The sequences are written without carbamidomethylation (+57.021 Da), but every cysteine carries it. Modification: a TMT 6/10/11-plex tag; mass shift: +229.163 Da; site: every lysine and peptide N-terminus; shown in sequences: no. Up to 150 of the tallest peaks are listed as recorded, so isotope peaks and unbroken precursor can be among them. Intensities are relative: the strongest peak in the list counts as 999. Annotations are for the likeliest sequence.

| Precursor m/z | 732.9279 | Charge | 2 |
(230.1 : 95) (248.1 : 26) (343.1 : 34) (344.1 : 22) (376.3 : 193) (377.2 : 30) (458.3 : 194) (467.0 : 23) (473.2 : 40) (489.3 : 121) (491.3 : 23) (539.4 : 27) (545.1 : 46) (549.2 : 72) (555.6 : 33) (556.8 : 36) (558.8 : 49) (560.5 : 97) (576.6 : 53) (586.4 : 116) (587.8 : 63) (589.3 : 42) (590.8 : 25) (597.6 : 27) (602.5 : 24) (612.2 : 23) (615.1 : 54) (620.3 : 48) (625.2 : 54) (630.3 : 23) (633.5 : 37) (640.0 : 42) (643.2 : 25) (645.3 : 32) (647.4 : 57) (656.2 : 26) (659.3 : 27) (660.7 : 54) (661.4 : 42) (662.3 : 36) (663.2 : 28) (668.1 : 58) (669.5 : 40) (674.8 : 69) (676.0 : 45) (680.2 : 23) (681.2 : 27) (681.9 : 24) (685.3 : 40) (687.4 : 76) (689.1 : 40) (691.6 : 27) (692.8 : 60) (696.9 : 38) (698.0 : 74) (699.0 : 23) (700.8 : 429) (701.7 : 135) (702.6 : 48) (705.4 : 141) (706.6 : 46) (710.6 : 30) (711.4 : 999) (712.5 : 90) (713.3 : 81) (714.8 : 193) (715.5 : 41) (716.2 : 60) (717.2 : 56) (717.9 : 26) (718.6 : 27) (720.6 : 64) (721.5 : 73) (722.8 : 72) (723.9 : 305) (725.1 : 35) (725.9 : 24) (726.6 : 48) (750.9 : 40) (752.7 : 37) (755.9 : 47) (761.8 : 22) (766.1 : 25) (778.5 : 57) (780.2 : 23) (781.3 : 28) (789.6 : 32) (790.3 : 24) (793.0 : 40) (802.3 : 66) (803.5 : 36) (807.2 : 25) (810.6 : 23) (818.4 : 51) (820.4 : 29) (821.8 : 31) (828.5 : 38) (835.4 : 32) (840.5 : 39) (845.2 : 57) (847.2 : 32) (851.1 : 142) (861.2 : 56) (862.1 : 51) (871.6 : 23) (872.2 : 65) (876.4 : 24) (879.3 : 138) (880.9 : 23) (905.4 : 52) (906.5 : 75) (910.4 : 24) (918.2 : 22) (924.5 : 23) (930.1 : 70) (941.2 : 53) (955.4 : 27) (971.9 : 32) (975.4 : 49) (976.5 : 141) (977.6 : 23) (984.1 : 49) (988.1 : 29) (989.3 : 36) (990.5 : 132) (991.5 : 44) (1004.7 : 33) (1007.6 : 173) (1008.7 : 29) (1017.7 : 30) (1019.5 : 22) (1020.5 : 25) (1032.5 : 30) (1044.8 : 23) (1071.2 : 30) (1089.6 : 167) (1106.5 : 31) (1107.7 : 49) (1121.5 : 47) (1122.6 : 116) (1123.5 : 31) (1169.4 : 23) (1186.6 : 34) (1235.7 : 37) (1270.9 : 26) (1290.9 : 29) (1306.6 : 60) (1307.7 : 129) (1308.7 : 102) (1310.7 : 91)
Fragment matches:
ion	m/z
y1 +K	376.3
y2 +L	489.3
y3 +A	560.5
y5 +MS	778.5
y7 +QT	1007.6
y8 +D	1122.6
b2 +LD	458.3
b3 +Q	586.4
b4 +T	687.4
b5 +M	818.4
b6 +S	905.4
b7 +A	976.5
b8 +L	1089.6
y7-17	990.5
precursor-18^2+	723.9
y1 iso1	377.2
b7 iso1	977.6
y7-17 iso1	991.5
y7 iso1	1008.7
y8 iso1	1123.5
Candidate: LDQTMSALK
Probability correct: 99%
Modified residues: only the fixed ones | Formula: C58[13C]8H115N13[15N]2O19S | Precursor mass error: -0.7 ppm | Bonds covered: 8 of 8 | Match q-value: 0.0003 | Observed mass: 1463.841 Da | Stretches of unproven order: none

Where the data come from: Organism: Homo sapiens. Experimental condition: fraction: 18. The proteins had been digested by trypsin. Run on Orbitrap Fusion Lumos, fragmented with CID. Fragment m/z values are accurate only to about 0.5.